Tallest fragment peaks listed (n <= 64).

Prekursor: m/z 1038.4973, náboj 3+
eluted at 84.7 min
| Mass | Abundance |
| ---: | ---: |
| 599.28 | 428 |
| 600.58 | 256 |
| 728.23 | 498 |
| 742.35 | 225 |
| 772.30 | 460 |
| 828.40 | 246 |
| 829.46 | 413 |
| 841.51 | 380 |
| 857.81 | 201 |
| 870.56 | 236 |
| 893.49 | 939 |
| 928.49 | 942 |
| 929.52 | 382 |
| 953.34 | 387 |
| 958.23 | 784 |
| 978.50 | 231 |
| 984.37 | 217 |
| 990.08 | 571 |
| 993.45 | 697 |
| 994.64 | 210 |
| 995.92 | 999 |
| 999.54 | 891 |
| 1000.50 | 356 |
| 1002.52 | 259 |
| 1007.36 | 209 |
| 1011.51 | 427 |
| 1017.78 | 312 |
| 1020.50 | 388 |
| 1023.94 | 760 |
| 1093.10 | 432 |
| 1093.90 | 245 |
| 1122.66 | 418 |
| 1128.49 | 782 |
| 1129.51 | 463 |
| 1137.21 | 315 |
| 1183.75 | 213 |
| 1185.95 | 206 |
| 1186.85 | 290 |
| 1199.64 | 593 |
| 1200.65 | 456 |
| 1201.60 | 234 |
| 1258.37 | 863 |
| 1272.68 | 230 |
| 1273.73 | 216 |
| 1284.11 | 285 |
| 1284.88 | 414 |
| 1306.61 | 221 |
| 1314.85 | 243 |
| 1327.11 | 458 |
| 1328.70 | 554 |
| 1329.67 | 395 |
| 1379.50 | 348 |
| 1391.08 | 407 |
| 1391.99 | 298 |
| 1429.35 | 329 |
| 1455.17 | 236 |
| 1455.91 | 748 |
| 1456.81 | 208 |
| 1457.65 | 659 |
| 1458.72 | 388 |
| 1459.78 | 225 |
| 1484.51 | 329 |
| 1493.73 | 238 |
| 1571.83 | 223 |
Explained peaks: nothing assigned
Best hit: not identified
Measured neutral mass: 3112.470 Da

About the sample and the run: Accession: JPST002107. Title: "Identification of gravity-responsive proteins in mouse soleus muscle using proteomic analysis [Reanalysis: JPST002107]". The origin of the sample is Mus musculus. The peptides result from digestion with trypsin. Instrument: LTQ Orbitrap Elite (fragmentation by CID). The fragment scans are low resolution (about ±0.5 m/z).